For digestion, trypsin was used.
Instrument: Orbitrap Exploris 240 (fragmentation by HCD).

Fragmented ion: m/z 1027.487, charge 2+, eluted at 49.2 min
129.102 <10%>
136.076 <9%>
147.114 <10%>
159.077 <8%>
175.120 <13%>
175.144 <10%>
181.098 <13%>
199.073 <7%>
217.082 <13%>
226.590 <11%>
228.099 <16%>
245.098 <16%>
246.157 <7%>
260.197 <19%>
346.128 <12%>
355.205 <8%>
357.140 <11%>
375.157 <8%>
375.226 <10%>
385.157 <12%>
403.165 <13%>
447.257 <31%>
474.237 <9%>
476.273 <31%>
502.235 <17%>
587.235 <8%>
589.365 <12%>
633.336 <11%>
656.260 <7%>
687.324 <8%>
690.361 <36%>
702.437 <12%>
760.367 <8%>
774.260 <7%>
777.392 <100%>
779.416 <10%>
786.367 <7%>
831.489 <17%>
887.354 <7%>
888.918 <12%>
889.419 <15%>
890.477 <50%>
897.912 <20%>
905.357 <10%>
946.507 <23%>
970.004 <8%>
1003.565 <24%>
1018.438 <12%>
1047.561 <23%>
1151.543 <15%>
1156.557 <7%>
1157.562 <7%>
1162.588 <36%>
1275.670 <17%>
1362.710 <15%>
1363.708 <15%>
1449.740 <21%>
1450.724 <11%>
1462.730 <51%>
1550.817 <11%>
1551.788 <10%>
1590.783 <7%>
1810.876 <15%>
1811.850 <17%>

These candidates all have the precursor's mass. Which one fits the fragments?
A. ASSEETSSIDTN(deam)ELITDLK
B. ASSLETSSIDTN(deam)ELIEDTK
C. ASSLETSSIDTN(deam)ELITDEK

The answer is A, ASSEETSSIDTN(deam)ELITDLK. Matched b and y fragment ions: 15 for A, 2 for B and 2 for C.

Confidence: high
Fragment assignments: {"1162.588": "y10", "476.273": "y4", "946.507": "y8", "1047.561": "y9", "1449.740": "y13", "260.197": "y2", "831.489": "y7", "1275.670": "y11", "228.099": "b3-H2O", "1363.708": "y12 M+1", "1362.710": "y12", "702.437": "y6", "589.365": "y5", "346.128": "SEE internal", "357.140": "b4-H2O", "129.102": "y1-H2O", "375.226": "y3", "147.114": "y1", "375.157": "b4", "587.235": "b6-H2O", "159.077": "b2"}